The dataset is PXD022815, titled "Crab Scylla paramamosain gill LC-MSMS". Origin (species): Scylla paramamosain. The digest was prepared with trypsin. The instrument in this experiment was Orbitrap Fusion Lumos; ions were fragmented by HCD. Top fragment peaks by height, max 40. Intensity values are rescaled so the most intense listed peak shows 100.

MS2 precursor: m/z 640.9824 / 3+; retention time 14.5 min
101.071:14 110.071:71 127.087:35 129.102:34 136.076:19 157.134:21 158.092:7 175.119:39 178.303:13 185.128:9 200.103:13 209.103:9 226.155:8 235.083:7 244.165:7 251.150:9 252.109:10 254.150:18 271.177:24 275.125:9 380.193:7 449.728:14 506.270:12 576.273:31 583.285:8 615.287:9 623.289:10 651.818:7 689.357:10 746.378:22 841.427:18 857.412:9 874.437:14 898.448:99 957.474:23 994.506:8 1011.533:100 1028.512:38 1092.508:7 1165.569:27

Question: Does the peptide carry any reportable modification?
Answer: Yes, this peptide carries oxidation on M9.

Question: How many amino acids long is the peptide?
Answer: Peptide length = 17 residues.

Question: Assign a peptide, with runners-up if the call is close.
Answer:
* LAQELHHAM[+15.9949]QGIGTNER	99%

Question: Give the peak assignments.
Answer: Q immonium at 101.07, H immonium at 110.07, a2 at 157.13, y1-NH3 at 158.09, y1 at 175.12, b2 at 185.13, int. ELH at 380.19, y5 at 576.27, y11-CH4SO^2+ at 583.29, y11^2+ at 615.29, y6 at 689.36, y7 at 746.38, y8-NH3 at 857.41, y8 at 874.44, y9-CH4SO at 957.47, y10-CH4SO at 1028.51, y10 at 1092.51, y11-CH4SO at 1165.57

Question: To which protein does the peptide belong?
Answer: Annexin (O3P69_015822, A0AAW0T7Q6), residues 333 to 349.

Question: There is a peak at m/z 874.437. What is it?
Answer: mz=874.437; ion=y8; description=the last 8 residues (QGIGTNER), charge 1+

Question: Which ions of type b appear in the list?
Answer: b2.

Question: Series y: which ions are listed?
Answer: y1, y5, y6, y7, y8, y10 and y11.